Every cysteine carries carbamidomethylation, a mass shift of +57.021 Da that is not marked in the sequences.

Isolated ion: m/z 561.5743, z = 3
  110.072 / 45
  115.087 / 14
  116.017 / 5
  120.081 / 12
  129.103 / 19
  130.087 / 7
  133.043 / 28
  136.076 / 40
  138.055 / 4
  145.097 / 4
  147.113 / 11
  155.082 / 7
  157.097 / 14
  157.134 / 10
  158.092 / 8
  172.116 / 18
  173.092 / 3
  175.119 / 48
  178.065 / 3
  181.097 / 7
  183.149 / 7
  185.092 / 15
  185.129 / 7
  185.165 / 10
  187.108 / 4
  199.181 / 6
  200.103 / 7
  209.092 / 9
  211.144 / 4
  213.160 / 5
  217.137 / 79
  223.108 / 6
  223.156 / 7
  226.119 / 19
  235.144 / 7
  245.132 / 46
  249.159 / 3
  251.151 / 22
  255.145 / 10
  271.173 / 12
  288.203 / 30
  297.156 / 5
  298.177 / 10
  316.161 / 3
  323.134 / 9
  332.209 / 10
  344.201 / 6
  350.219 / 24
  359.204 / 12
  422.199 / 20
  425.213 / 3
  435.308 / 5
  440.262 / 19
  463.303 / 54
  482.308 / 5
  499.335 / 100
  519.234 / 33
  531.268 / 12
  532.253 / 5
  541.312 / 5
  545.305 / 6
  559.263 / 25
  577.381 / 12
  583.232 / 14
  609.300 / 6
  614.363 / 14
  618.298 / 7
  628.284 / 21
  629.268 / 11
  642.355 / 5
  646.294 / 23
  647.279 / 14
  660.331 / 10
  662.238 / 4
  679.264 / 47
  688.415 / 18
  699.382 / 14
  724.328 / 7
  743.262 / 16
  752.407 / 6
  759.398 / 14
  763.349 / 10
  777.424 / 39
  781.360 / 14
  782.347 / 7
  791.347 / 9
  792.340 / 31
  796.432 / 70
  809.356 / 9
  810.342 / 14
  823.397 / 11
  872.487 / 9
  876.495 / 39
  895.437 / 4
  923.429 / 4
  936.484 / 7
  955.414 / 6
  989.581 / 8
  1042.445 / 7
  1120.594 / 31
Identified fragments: 175.119 (y1); 583.232 (y4); 743.262 (y5); 226.119 (b2); 158.092 (y1-NH3); 359.204 (y3-CH4SO); 519.234 (y4-CH4SO); 679.264 (y5-CH4SO); 955.414 (y7-CH4SO); 1042.445 (y8-CH4SO); 209.092 (b2-NH3); 323.134 (b3-H2O); 422.199 (b4-H2O); 559.263 (b5-H2O); 646.294 (b6-H2O); 647.279 (b6-NH3); 809.356 (b7-H2O); 810.342 (b7-NH3); 923.429 (b8-NH3); 110.072 (imm. H); 133.043 (imm. C(cam)); 136.076 (imm. Y)
Shortlist:
#1 QPDVHSYLCCTM[+15.9949]R (prob. 90%)
PTMs: oxidation on M12 | Monoisotopic mass: 1681.7011 Da | Explained intensity: 28% | Observed mass: 1681.701 Da | Residues the ladder does not order: Q1-P2, D3-L8, C10-M12

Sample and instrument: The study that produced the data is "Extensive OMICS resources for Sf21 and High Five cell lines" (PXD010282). The study covers Spodoptera frugiperda and Trichoplusia ni. The sample: strain: Sf21; material: cells; extract: tryptic peptides, high pH reversed-phase prefractionated; method: MaxQuant Andromeda peak list, HCD FTMS. The protease here was trypsin. Charge deconvolution was applied to those fragments whose charge was readable.